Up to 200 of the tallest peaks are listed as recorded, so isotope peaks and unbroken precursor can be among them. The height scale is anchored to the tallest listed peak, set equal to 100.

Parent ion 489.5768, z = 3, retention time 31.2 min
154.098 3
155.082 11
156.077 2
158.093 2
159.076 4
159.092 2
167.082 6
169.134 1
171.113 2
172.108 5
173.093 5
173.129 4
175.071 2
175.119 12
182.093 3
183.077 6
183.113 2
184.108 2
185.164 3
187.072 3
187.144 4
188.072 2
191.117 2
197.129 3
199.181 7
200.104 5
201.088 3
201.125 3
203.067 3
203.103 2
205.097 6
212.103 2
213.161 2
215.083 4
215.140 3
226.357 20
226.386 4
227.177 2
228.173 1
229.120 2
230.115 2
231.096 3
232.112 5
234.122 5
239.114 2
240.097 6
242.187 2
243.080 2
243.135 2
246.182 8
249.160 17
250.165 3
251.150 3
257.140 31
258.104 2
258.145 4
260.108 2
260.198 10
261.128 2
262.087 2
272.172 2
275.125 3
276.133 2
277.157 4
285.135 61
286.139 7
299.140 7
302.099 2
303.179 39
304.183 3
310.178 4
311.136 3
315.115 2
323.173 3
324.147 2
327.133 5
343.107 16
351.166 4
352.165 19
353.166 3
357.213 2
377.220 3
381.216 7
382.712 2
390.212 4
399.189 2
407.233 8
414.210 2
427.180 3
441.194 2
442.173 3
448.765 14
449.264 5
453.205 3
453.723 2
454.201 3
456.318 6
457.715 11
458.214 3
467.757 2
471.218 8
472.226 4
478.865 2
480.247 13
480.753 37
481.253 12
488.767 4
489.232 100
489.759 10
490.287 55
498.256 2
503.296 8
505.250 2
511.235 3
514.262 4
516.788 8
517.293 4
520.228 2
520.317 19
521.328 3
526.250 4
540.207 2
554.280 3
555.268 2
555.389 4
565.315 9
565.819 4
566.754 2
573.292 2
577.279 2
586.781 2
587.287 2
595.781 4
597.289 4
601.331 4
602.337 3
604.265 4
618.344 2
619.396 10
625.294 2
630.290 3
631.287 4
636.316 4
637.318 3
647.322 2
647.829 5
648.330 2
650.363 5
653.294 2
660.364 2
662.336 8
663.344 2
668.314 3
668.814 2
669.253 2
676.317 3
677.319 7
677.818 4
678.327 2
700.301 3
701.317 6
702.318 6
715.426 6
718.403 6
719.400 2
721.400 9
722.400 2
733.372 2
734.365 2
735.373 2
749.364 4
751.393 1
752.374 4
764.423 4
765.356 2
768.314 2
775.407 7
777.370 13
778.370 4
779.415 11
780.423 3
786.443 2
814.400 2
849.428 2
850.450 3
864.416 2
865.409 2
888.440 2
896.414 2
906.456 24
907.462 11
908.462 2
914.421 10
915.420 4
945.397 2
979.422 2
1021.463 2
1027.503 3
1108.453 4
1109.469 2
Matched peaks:
246.182	y2 +VK
676.317	y6
777.370	y7 +T
914.421	y8 +H
457.715	y8 2+
1027.503	y9 +I
514.262	y9 2+
595.781	y10 2+ +Y
677.319	y11 2+ +Y
277.157	b2 +IY
228.173	y2-H2O
357.213	y3-H2O
896.414	y8-H2O
505.250	y9-H2O 2+
586.781	y10-H2O 2+
668.314	y11-H2O 2+
249.160	a2
250.165	a2 M+1
458.214	y8 2+ M+1
587.287	y10-H2O 2+ M+1
668.814	y11-H2O 2+ M+1
677.818	y11 2+ M+1
778.370	y7 M+1
915.420	y8 M+1
Proposed sequence: IYYIHTADDEVK (good, 90%)
Formula: C67H99N15O22
Cleavages seen: 7 of 11
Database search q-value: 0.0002
From protein: FRAS1-related extracellular matrix protein 2 (FREM2, Q5SZK8)
Observed mass: 1465.709 Da
Probably co-isolated: QAC[Carbamidomethyl]VLM[Oxidation]IK (2+, m/z 489.76): b2 200.104, y2 260.198, y3 407.233, y4 520.317, y6 779.415, y7 850.450

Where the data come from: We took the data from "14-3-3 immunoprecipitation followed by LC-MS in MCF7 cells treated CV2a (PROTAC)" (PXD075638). Sample from Homo sapiens. The sample: strain: MCF7; material: cells; extract: pan-14-3-3 immunoprecipitation. Protease: trypsin. The peptide ions were fragmented by HCD; the mass spectrometer was Orbitrap Exploris 480.